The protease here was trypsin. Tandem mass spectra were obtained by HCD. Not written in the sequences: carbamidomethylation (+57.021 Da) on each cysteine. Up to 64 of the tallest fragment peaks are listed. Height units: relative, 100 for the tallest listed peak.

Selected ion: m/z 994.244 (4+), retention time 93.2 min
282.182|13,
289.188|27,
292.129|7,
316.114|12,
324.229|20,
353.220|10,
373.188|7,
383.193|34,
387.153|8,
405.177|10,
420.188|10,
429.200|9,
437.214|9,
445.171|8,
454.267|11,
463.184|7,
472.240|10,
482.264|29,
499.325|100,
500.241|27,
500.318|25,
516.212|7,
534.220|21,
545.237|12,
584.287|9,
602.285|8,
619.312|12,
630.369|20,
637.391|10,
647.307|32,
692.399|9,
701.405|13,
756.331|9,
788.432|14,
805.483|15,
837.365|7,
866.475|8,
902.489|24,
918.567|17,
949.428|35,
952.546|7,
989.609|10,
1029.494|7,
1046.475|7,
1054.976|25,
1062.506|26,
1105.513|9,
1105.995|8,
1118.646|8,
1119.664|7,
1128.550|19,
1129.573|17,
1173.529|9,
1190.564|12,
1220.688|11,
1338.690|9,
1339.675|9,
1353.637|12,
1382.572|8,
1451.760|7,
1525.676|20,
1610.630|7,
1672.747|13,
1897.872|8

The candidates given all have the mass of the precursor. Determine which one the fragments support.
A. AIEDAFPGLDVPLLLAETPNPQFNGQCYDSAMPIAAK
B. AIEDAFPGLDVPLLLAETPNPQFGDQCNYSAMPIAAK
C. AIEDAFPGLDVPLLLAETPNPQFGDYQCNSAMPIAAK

Choose C, AIEDAFPGLDVPLLLAETPNPQFGDYQCNSAMPIAAK.

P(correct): 0.99
Explained peaks:
282.18,internal PIA
289.19,y3
292.13,internal YQ
316.11,internal EDA
324.23,internal PLL
353.22,internal PIAA
373.19,internal PQF
383.19,internal PGLD
429.20,b4
437.21,internal PNPQ
463.18,internal EDAF
472.24,a5
482.26,internal PGLDV
499.33,y5
500.24,b5
545.24,internal PQFGD
584.29,internal PNPQF
619.31,a6
630.37,y6
637.39,internal PLLLAE
647.31,b6
701.41,y7
788.43,y8
902.49,y9
949.43,y17²⁺
1029.49,b10
1046.48,y19-NH3²⁺
1054.98,y19²⁺
1062.51,y10
1105.51,y20²⁺
1128.55,b11
1173.53,y11-NH3
1190.56,y11
1338.69,b13
1353.64,y12
1451.76,b14
1525.68,y14
1672.75,y15
1897.87,y17